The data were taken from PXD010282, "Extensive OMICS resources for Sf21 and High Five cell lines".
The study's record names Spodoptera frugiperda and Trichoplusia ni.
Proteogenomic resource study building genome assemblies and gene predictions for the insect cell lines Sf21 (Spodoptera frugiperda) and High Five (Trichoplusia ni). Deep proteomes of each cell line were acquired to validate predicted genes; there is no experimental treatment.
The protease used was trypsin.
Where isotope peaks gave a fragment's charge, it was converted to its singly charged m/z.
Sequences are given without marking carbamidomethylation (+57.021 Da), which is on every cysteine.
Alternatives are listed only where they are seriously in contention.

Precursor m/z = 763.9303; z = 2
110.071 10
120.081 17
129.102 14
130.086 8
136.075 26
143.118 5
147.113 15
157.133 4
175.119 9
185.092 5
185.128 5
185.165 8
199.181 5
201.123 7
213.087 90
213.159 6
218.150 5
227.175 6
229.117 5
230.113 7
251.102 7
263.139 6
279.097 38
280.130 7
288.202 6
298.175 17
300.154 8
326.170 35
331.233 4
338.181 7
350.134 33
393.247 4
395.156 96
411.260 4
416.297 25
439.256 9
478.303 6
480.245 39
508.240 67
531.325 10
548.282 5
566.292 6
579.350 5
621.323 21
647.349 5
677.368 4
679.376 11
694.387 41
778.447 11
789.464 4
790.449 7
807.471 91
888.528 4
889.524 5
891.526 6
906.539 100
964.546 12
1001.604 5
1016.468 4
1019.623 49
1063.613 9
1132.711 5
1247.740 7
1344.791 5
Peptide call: [-17.0265]-QAPDLLVLYDRLK
Assignment confidence: confident, 99%
Not ruled out: nothing close
Chemical formula: C71H115N17O20
Error: -2.9 ppm
Bond coverage: 10 of 12
Observed mass: 1525.846 Da
Stretches of unproven order: Q1-A2, R11-L12
Annotated peaks: 129.102: y1-H2O | 130.086: y1-NH3 | 136.075: imm(Y) | 147.113: y1 | 185.092: internal PD-CO | 185.165: internal LV-CO | 199.181: internal LL-CO | 201.123: internal DL-CO | 213.087: internal PD | 213.159: internal LV | 227.175: internal LL | 229.117: internal DL | 251.102: internal YD-CO | 279.097: internal YD | 280.130: b3 | 326.170: internal PDL | 395.156: b4 | 416.297: y3 | 439.256: internal PDLL | 480.245: a5 | 508.240: b5 | 531.325: y4 | 548.282: internal LYDR | 621.323: b6 | 694.387: y5 | 789.464: y6-H2O | 790.449: y6-NH3 | 807.471: y6 | 888.528: y7-H2O | 906.539: y7 | 1001.604: y8-H2O | 1019.623: y8 | 1132.711: y9 | 1247.740: y10 | 1344.791: y11